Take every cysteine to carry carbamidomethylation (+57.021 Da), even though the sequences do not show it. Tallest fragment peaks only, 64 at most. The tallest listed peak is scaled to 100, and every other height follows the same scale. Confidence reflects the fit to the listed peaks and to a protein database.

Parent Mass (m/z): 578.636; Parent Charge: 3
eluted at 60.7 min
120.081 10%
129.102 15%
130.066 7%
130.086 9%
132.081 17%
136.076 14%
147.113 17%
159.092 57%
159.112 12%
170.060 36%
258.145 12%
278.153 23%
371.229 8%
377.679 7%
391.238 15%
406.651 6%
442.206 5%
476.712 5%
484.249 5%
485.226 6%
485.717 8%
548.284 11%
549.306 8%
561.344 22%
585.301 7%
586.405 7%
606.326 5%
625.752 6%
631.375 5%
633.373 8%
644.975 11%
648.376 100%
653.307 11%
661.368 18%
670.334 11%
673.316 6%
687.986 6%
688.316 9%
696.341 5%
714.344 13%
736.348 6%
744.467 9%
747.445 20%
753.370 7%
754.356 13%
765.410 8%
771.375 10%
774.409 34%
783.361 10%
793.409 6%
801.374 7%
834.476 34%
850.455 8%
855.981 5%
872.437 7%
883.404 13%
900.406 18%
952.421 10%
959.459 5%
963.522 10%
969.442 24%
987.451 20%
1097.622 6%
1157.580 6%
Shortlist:
* WPRTETESVSGLLMK - 99%
PTMs: none | Chemical formula: C76H124N20O24S | Calculated mass: 1732.8818 Da | Cleavages seen: 10 of 14 | Source protein: E3 ubiquitin-protein ligase Arkadia (RNF111, Q6ZNA4) | Measured neutral mass: 1732.886 Da | Order taken from the database: P2-E5, G11-L12
Identified fragments:
120.081 10% (none)
129.102 15% (y(1)-H2O)
130.066 7% (none)
130.086 9% (y(1)-NH3)
132.081 17% (none)
136.076 14% (none)
147.113 17% (y(1))
159.092 57% (imm W)
159.112 12% (none)
170.060 36% (none)
258.145 12% (internal SGL)
278.153 23% (y(2))
371.229 8% (internal SGLL)
377.679 7% (b(6)-NH3++)
391.238 15% (y(3))
406.651 6% (none)
442.206 5% (b(7)-NH3++)
476.712 5% (none)
484.249 5% (internal PRTE)
485.226 6% (b(8)-H2O++)
485.717 8% (b(8)-NH3++)
548.284 11% (none)
549.306 8% (none)
561.344 22% (y(5))
585.301 7% (internal PRTET)
586.405 7% (none)
606.326 5% (none)
625.752 6% (none)
631.375 5% (none)
633.373 8% (none)
644.975 11% (none)
648.376 100% (y(6))
653.307 11% (b(5)-NH3)
661.368 18% (none)
670.334 11% (b(5))
673.316 6% (none)
687.986 6% (none)
688.316 9% (none)
696.341 5% (none)
714.344 13% (internal PRTETE)
736.348 6% (none)
744.467 9% (none)
747.445 20% (y(7))
753.370 7% (b(6)-H2O)
754.356 13% (b(6)-NH3)
765.410 8% (y(14)-H2O++)
771.375 10% (b(6))
774.409 34% (y(14)++)
783.361 10% (none)
793.409 6% (none)
801.374 7% (none)
834.476 34% (y(8))
850.455 8% (none)
855.981 5% (none)
872.437 7% (none)
883.404 13% (none)
900.406 18% (none)
952.421 10% (none)
959.459 5% (a(8))
963.522 10% (y(9))
969.442 24% (b(8)-H2O)
987.451 20% (b(8))
1097.622 6% (none)
1157.580 6% (none)

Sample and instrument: The sample was sourced from Homo sapiens. Experimental condition: strain: U2OS; treatment: hydroxyurea; time: 24 h; extract: His10-SUMO-2 conjugate purification (denaturing). Cleaved with trypsin. Acquired with HCD fragmentation.